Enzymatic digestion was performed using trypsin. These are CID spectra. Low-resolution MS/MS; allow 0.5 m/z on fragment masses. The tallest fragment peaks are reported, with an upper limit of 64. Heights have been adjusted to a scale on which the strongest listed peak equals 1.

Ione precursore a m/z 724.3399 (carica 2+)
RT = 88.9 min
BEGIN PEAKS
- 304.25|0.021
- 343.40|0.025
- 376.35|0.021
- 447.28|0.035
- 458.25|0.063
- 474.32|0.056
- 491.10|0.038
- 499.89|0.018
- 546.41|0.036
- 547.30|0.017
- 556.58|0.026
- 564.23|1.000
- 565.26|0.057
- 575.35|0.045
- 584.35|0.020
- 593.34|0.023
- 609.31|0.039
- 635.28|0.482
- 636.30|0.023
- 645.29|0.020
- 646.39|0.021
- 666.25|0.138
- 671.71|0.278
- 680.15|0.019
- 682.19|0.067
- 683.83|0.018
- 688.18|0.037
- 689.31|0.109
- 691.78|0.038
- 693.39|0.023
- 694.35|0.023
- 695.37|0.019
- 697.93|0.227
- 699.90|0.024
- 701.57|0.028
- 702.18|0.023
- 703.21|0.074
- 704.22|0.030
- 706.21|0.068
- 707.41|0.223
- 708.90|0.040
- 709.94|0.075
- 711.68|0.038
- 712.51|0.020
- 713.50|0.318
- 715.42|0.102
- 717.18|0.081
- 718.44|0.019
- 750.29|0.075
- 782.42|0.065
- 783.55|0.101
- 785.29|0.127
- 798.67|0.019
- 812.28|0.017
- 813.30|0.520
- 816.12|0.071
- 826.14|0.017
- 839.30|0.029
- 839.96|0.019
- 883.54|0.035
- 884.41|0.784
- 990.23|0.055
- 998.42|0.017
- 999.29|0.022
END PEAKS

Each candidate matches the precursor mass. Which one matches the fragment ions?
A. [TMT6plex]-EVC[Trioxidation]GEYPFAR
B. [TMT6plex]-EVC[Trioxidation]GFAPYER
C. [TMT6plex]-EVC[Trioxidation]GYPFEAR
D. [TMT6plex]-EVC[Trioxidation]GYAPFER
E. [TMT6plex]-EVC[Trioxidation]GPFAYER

Choice B, [TMT6plex]-EVC[Trioxidation]GFAPYER. Tally of matched b and y ions: 6 for A, 11 for B, 6 for C, 7 for D and 8 for E.

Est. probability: 90%
Peak labels:
m/z 304.25: y2
m/z 564.23: y4
m/z 635.28: y5
m/z 782.42: y6
m/z 839.30: y7
m/z 458.25: b2
m/z 609.31: b3
m/z 666.25: b4
m/z 813.30: b5
m/z 884.41: b6
m/z 785.29: a5
m/z 715.42: prec-H2O 2+
m/z 565.26: y4 isotope
m/z 636.30: y5 isotope